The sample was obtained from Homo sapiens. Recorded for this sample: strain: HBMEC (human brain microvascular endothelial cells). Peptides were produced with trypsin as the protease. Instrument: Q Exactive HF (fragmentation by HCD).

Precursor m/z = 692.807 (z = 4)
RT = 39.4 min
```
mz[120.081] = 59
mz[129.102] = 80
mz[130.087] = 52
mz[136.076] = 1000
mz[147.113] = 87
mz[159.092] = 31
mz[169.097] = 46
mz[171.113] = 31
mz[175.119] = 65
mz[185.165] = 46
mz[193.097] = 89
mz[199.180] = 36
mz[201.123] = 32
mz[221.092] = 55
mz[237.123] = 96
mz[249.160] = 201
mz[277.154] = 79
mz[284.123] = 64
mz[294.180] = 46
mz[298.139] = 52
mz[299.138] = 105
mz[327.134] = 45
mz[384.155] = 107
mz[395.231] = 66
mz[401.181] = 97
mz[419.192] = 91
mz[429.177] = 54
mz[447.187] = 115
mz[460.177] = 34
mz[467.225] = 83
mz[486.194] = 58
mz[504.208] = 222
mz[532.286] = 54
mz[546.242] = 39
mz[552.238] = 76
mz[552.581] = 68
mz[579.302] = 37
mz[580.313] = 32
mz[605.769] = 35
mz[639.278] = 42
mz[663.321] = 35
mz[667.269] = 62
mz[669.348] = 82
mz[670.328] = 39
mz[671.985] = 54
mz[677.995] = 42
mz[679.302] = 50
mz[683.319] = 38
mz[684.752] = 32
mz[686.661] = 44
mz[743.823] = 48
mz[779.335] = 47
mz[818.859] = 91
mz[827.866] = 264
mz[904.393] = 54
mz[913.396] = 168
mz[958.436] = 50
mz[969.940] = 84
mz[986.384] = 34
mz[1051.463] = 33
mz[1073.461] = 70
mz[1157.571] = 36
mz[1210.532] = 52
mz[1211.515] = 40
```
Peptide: (pyro)-QATYGYYLGNPAEFHDSSDHHTFK
Confidence: 0.99
Chemical formula: C126H166N32O40
Backbone bonds with an ion: 18 of 23
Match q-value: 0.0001
Source protein: Reticulocalbin-1 (RCN1, Q15293)
Observed mass: 2767.199 Da
Order taken from the database: Q1-T3, G9-N10, S17-D19
Assigned peaks:
mz,ion
120.081,imm. F
129.102,y1-18
130.087,y1-17
136.076,imm. Y
147.113,y1
169.097,internal PA
171.113,internal LG
193.097,internal YG-28
221.092,internal YG
277.154,y2-17
284.123,b3
294.180,y2
298.139,internal PAE
299.138,internal YY-28
327.134,internal YY
384.155,internal YGY
395.231,y3
419.192,a4
429.177,b4-18
447.187,b4
486.194,b5-18
504.208,b5
532.286,y4
552.238,y14^3+
605.769,y10^2+
639.278,a6
667.269,b6
669.348,y5
679.302,y11^2+
743.823,y12^2+
779.335,y13^2+
818.859,y14-18^2+
827.866,y14^2+
904.393,y16-18^2+
913.396,y16^2+
958.436,y8
969.940,y17^2+
1051.463,y18^2+
1073.461,y9
1210.532,y10
1211.515,b11